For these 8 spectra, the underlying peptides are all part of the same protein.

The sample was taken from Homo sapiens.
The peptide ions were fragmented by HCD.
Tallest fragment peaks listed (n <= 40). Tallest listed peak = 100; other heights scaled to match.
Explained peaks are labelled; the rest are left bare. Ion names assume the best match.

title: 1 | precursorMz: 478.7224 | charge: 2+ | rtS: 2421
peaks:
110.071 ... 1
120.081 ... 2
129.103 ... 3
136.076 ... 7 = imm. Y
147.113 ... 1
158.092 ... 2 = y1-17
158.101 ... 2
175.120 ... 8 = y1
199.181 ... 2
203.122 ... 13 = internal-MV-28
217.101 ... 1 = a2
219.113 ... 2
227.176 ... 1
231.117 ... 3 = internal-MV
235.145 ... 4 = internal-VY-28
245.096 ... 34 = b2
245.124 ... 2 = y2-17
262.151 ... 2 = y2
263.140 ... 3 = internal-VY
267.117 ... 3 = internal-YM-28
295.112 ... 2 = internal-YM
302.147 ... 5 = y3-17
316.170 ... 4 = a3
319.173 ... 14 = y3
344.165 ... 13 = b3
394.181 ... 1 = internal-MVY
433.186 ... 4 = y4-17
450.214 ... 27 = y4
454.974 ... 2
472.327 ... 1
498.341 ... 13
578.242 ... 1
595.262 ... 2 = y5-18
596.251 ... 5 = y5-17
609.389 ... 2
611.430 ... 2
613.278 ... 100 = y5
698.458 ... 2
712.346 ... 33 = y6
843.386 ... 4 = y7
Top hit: [Acetyl]-AMVYMGSR
Confidence: secure, 99%

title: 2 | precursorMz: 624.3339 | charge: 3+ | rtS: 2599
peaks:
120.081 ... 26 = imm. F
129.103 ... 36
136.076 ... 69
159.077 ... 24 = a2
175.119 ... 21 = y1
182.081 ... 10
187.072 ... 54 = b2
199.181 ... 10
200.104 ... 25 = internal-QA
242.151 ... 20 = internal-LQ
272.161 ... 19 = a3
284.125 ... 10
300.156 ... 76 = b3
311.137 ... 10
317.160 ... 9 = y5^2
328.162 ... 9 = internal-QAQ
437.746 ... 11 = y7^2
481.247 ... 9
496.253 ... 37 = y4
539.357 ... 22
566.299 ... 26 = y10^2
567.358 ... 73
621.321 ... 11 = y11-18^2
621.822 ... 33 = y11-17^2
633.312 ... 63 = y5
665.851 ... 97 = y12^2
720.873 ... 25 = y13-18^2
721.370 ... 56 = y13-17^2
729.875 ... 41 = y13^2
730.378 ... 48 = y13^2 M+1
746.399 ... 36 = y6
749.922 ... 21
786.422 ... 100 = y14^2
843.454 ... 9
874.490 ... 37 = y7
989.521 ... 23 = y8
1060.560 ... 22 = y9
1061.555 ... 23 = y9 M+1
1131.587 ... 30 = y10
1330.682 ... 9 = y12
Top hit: DAILQAQAADKIHSSFR
Confidence: secure, 99%

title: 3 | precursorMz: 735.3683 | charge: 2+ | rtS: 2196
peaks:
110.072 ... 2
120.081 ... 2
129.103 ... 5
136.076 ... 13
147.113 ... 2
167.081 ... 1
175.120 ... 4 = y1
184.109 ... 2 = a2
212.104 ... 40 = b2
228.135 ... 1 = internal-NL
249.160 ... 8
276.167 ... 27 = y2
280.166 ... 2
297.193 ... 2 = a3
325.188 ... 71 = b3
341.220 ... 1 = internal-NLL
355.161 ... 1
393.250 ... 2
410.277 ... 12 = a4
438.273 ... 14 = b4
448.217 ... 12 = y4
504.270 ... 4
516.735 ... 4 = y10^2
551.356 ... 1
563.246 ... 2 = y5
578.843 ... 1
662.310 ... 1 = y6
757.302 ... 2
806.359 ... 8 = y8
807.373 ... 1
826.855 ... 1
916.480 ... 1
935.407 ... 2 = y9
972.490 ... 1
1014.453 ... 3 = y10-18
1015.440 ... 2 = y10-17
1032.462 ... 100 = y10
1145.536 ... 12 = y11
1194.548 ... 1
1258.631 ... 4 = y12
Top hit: PNLLPEGSVDGDTR
Confidence: secure, 99%

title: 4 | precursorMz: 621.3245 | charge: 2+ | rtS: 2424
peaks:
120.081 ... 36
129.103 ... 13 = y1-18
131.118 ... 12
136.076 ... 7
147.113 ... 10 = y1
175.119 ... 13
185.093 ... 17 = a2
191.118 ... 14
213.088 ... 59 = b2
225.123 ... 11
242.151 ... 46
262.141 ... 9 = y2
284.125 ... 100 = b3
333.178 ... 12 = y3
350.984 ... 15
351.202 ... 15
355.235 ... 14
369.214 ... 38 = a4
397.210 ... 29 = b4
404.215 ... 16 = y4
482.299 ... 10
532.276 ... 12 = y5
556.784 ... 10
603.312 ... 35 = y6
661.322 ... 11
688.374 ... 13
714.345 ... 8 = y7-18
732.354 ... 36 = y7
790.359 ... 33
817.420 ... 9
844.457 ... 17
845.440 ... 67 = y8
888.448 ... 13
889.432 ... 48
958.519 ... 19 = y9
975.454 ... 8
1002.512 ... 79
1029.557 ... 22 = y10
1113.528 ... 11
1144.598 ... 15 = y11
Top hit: PDAILQ[Deamidated]AQAADK
Confidence: secure, 99%

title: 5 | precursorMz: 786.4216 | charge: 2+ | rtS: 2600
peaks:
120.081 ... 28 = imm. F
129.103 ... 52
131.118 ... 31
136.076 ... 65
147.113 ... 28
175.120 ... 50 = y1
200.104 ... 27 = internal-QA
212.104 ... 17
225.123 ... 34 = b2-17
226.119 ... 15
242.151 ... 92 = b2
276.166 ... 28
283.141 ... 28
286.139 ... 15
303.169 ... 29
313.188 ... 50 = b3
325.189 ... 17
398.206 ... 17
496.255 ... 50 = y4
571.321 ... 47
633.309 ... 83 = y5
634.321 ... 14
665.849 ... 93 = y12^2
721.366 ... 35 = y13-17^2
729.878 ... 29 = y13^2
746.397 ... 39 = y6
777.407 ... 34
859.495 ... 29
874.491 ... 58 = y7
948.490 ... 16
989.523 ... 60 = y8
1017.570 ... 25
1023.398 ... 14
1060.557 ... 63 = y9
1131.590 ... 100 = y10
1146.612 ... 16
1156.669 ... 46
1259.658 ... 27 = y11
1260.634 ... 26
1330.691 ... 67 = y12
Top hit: LQAQAADKIHSSFR
Confidence: secure, 99%

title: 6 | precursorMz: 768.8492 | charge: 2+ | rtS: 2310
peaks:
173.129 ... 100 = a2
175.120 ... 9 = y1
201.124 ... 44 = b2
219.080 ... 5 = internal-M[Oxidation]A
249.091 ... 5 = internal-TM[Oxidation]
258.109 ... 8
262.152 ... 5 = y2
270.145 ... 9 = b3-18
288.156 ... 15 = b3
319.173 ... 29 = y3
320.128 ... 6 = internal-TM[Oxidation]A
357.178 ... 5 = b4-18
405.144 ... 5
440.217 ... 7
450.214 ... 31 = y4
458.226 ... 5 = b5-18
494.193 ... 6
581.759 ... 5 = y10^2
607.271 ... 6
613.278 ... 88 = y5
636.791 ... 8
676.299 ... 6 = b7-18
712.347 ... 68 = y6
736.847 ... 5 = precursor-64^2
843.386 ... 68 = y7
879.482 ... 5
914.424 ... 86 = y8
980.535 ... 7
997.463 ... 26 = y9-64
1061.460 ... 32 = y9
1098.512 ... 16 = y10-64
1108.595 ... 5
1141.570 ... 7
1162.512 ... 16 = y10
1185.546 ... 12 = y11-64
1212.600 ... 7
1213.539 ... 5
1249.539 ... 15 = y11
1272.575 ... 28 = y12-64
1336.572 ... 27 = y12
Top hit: SISSTM[Oxidation]AMVYMGSR
Confidence: secure, 99%

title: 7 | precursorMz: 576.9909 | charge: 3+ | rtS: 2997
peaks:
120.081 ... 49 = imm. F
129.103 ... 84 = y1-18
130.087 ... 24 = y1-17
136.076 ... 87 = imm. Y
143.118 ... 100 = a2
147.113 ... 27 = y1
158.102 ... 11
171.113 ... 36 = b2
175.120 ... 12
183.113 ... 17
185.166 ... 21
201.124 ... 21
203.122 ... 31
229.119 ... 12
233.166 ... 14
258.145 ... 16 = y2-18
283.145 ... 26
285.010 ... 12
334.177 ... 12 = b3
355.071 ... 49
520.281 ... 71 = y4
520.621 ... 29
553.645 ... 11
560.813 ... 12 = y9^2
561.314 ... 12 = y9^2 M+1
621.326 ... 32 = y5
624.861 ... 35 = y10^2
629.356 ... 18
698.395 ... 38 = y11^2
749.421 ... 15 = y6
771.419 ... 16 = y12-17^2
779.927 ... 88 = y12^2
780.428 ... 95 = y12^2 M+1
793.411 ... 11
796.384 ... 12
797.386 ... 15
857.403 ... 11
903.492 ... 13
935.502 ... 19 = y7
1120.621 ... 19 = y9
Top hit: AVYFKGKWKTPFEK
Confidence: secure, 99%

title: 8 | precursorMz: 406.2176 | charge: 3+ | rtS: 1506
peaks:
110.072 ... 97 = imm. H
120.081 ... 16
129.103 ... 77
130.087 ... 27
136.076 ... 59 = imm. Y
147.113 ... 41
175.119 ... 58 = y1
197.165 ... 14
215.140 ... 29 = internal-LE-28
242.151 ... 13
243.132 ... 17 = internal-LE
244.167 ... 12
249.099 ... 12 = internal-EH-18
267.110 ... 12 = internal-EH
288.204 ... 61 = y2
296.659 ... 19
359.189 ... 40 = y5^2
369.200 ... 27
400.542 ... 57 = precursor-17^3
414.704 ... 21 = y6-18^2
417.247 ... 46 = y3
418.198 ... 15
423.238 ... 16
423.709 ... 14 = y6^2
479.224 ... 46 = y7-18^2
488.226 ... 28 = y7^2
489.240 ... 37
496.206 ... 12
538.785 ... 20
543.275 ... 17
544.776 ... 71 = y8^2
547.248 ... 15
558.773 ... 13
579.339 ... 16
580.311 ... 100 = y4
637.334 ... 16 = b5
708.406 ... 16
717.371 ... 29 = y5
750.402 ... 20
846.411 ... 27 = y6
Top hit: KLEEHYELR
Confidence: secure, 99%

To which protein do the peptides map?
Plasminogen activator inhibitor 2 (SERPINB2, P05120).

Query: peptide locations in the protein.
SISSTMAMVYMGSR (34-47), AMVYMGSR (40-47), PDAILQAQAADK (91-102), DAILQAQAADKIHSSFR (92-108), LQAQAADKIHSSFR (95-108), PNLLPEGSVDGDTR (182-195), AVYFKGKWKTPFEK (201-214), KLEEHYELR (313-321).

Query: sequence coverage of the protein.
They account for 69 of the protein's 415 residues (17%).